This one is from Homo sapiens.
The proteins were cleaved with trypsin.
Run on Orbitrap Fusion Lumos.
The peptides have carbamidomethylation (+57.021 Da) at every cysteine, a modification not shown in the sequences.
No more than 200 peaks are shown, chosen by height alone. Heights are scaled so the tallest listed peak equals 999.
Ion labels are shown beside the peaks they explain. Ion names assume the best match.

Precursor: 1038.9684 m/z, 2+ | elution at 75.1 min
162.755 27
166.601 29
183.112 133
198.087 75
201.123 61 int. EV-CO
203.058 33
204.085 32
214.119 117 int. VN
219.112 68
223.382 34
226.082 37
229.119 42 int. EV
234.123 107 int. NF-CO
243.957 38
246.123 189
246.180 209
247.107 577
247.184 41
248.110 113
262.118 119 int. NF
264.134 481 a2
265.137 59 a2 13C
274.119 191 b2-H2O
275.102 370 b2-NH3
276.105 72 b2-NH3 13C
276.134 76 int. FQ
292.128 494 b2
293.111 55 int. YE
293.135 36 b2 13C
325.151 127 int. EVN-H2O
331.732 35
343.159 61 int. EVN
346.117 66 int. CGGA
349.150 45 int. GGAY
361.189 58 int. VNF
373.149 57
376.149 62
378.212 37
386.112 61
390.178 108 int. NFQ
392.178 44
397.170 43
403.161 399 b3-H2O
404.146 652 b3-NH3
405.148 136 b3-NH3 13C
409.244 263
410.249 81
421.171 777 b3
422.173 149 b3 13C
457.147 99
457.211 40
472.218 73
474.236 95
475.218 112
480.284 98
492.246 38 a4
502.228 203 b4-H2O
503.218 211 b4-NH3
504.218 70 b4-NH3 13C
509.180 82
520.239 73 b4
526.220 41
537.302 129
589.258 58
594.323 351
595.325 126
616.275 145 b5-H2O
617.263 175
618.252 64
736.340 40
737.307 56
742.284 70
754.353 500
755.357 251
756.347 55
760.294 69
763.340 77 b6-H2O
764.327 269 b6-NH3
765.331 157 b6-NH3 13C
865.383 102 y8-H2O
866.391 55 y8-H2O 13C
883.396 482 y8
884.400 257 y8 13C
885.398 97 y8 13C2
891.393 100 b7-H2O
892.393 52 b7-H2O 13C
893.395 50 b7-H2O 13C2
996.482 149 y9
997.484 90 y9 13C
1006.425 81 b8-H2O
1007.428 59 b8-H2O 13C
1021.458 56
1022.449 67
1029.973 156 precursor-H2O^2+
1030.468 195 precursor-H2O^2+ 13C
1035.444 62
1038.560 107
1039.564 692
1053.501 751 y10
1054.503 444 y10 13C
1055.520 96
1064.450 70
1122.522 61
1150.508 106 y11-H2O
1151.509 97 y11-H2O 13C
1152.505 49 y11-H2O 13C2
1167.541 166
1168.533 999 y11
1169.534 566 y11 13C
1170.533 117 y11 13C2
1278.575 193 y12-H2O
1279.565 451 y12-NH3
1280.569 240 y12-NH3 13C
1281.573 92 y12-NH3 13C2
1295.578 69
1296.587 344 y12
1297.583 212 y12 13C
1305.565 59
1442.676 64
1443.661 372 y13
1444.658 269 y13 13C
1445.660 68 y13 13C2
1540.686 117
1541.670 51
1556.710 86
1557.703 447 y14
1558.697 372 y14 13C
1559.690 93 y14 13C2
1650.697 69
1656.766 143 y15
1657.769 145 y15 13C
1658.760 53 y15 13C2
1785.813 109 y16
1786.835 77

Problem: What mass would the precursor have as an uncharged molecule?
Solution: Using (m/z − 1.00728) × 2, the mass is 2075.922 Da.

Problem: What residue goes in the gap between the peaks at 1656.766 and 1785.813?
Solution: The residue mass of glutamate (E) is 129.043, which matches the gap of 129.047.

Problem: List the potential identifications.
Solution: QYEVNFQDGIDCGGAYIK
Probability: 99%

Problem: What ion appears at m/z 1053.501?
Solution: m/z 1053.501 is labelled y10, which refers to the last 10 residues (GIDCGGAYIK), charge 1+.